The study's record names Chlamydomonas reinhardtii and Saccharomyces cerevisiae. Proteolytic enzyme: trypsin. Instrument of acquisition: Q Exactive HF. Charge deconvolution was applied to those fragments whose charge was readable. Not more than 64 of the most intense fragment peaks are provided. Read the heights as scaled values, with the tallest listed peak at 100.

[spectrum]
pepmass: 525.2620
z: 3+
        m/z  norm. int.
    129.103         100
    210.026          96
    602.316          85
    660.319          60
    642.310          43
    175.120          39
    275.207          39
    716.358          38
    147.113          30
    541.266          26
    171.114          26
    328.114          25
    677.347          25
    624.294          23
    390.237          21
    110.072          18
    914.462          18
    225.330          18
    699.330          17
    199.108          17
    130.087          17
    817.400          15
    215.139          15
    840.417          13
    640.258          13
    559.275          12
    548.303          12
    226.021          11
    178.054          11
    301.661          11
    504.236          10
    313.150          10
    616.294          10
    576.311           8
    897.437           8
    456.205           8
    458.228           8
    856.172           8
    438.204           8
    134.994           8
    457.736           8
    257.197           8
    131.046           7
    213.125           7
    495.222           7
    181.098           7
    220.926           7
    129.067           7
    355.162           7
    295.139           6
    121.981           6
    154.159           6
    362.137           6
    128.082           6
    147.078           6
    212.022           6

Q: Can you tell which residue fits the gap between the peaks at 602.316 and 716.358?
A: The spacing of 114.042 matches asparagine (N), whose residue mass is 114.043.

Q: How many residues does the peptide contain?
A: Peptide length = 14 residues.

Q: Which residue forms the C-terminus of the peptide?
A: Lysine [K].

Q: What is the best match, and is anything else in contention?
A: KEEATTPTNPDDKK
Probability: 0.99
Could also be: none

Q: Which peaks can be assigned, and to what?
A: {"129.103": "y1-H2O", "130.087": "y1-NH3", "147.113": "y1", "171.114": "int. TP-CO", "181.098": "int. TP-H2O", "199.108": "int. TP", "257.197": "y2-H2O", "275.207": "y2", "295.139": "int. PTN-H2O", "301.661": "y5^2+", "313.150": "int. PTN", "328.114": "int. PDD", "390.237": "y3", "457.736": "y8^2+", "458.228": "b4", "541.266": "b5-H2O", "559.275": "b5", "602.316": "y5", "640.258": "int. PTNPDD", "642.310": "b6-H2O", "660.319": "b6", "699.330": "y6-NH3", "716.358": "y6", "817.400": "y7", "840.417": "b8-H2O", "897.437": "y8-NH3", "914.462": "y8"}